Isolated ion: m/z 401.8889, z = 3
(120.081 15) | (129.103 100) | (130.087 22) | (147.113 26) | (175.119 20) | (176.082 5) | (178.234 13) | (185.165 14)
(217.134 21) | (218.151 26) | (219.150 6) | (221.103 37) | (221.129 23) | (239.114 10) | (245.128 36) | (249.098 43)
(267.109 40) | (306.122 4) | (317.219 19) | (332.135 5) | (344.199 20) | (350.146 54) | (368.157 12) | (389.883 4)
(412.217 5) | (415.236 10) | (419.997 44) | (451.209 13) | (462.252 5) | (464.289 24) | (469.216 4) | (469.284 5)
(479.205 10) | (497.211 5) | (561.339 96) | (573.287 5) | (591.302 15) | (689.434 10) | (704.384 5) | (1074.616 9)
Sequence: EHTFKPFVAK [0.99]
Mods: none; Theoretical neutral mass: 1202.6448 Da; Precursor error: +0.1 ppm; Share of listed intensity explained: 72%; Bond coverage: 9 of 9; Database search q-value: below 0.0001; Residues whose order the peaks leave open: none
Assignments:
| m/z | ion |
|---|---|
| 147.11 | y1 +K |
| 218.15 | y2 +A |
| 317.22 | y3 +V |
| 464.29 | y4 +F |
| 561.34 | y5 +P |
| 689.43 | y6 +K |
| 469.28 | y8(2+) +TF |
| 1074.62 | y9 +H |
| 267.11 | b2 +EH |
| 368.16 | b3 +T |
| 129.10 | y1-H2O |
| 130.09 | y1-NH3 |
| 249.10 | b2-H2O |
| 350.15 | b3-H2O |
| 497.21 | b4-H2O |
| 239.11 | a2 |
| 217.13 | internal-PF-CO |
| 245.13 | internal-PF |
| 344.20 | internal-PFV |
| 415.24 | internal-PFVA |
| 120.08 | immonium F |

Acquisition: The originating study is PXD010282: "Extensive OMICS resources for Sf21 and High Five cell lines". The study's record names Spodoptera frugiperda and Trichoplusia ni. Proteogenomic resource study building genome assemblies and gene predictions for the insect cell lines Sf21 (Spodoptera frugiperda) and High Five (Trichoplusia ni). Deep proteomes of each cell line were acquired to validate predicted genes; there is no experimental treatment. Recorded for this sample: strain: High Five; material: cells; extract: tryptic peptides, high pH reversed-phase prefractionated; method: MaxQuant Andromeda peak list, HCD FTMS. Protein cleavage by trypsin. Charge deconvolution was applied to those fragments whose charge was readable.